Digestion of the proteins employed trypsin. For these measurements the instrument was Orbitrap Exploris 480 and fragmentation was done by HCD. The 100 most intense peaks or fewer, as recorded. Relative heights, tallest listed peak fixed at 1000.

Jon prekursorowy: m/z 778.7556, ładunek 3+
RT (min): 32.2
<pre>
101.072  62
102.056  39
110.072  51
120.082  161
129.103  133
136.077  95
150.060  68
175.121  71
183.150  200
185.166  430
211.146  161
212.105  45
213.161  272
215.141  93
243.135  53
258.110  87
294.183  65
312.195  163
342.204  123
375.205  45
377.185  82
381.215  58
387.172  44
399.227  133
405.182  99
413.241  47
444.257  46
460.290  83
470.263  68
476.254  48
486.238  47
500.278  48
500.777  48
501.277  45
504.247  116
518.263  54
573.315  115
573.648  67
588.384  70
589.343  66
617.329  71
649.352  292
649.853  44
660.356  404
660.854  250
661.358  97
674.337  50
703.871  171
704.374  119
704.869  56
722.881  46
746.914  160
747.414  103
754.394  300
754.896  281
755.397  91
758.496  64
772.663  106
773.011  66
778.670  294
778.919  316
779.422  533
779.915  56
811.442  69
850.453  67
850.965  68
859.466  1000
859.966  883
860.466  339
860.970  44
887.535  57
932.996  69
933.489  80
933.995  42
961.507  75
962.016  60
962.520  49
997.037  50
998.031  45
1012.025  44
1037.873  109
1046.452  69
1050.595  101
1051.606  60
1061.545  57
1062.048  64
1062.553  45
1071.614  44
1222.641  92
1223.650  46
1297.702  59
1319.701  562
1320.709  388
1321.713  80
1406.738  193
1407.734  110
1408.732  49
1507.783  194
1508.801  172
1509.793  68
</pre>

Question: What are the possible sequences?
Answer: VIEAGFPITSPGDYEAVKTIAR [very high, 99%]

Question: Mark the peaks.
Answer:
  175.121 y1
  460.290 y4
  588.384 y5
  758.496 y7
  887.535 y8
  1050.595 y9
  1222.641 y11
  1319.701 y12
  660.356 y12(2+)
  1406.738 y13
  703.871 y13(2+)
  1507.783 y14
  754.394 y14(2+)
  859.466 y16(2+)
  932.996 y17(2+)
  961.507 y18(2+)
  997.037 y19(2+)
  1061.545 y20(2+)
  213.161 b2
  342.204 b3
  413.241 b4
  470.263 b5
  617.329 b6
  850.453 y16-H2O(2+)
  185.166 a2
  183.150 int PI-CO
  211.146 int PI
  215.141 int IT
  243.135 int IE
  258.110 int EAG
  294.183 int PIT-H2O
  312.195 int PIT
  399.227 int PITS
  405.182 int EAGF
  102.056 imm(E)
  120.082 imm(F)
  136.077 imm(Y)
  660.854 y12(2+)+i
  661.358 y12(2+)+2i
  704.374 y13(2+)+i
  704.869 y13(2+)+2i
  754.896 y14(2+)+i
  755.397 y14(2+)+2i
  859.966 y16(2+)+i
  860.466 y16(2+)+2i
  860.970 y16(2+)+3i
  962.016 y18(2+)+i
  962.520 y18(2+)+2i
  1051.606 y9+i
  1062.048 y20(2+)+i
  1062.553 y20(2+)+2i
  1223.650 y11+i
  1320.709 y12+i
  1321.713 y12+2i
  1407.734 y13+i
  1408.732 y13+2i

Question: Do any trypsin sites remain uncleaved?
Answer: The sequence shows 1: after K18.

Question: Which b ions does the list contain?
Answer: b2, b3, b4, b5 and b6.

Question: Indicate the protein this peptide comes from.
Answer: 2-isopropylmalate synthase (leuA, A0A1M6E579, Desulfofundulus thermosubterraneus), residues 42 to 63.

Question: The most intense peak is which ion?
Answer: The ion at m/z 859.466 is y16(2+), corresponding to the last 16 residues (PITSPGDYEAVKTIAR), charge 2+.